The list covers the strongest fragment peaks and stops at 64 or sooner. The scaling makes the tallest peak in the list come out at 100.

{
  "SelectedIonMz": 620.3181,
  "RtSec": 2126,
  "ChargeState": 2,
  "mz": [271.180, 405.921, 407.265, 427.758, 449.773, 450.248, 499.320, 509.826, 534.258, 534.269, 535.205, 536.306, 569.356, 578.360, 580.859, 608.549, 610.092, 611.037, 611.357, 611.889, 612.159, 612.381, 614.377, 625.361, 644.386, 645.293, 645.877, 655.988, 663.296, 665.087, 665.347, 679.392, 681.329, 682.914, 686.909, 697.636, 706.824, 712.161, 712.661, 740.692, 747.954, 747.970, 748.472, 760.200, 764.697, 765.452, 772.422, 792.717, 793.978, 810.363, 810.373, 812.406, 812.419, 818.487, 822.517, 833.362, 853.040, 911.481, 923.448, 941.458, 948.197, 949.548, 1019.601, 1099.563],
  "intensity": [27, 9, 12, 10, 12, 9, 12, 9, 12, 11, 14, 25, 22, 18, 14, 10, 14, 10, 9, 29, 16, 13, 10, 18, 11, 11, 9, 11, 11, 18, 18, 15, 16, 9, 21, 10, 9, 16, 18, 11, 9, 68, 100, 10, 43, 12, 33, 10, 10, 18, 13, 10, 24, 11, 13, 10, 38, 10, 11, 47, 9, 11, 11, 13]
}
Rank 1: AAGVEFEEKFL 65% / AAGVEFEEKFI 20%
Measured neutral mass: 1238.622 Da
Marked peaks (first sequence): y3 = 407.265 | y4 = 536.306 | y5 = 665.347 | y6 = 812.419 | b8 = 833.362 | y7-H2O = 923.448 | y7 = 941.458

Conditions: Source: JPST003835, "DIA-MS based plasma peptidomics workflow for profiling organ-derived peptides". The sample analysed here came from Mus musculus. Conditions of this sample: material: liver; extract: endogenous peptide extract. Digestion protocol: none (no protease). Instrument = timsTOF HT.